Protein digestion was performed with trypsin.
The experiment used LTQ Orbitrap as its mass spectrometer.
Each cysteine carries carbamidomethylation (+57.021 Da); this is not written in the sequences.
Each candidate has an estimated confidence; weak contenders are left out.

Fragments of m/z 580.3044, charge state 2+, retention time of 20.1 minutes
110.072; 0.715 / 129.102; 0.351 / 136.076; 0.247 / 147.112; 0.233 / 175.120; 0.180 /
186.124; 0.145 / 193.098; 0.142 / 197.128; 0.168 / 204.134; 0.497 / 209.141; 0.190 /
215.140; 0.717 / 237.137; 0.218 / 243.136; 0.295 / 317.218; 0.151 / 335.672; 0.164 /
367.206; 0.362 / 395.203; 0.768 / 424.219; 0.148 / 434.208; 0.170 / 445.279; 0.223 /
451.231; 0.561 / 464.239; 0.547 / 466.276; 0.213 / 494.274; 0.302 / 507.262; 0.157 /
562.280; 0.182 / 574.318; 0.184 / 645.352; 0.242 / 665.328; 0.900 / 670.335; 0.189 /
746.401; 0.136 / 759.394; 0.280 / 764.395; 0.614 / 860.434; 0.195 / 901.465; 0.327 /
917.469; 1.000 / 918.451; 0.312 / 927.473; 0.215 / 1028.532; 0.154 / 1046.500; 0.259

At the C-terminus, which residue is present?
Lysine, written K.

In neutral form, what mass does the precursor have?
Applying (m/z − 1.00728) × 2 yields 1158.594 Da.

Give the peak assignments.
147.112 [y1 +K], 317.218 [y3 +GL], 445.279 [y4 +Q], 574.318 [y5 +E], 645.352 [y6 +A], 759.394 [y7 +N], 860.434 [y8 +T], 917.469 [y9 +G], 1046.500 [y10 +E], 243.136 [b2 +LE], 129.102 [y1-H2O], 215.140 [a2]

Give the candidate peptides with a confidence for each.
1. LEGTNAEQGLK | 98%

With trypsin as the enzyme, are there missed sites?
No.

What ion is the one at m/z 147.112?
It is y1 at m/z 147.112: the last residue (K), charge 1+.

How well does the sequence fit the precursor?
Error in ppm: +5.3 (calculated m/z 580.3013).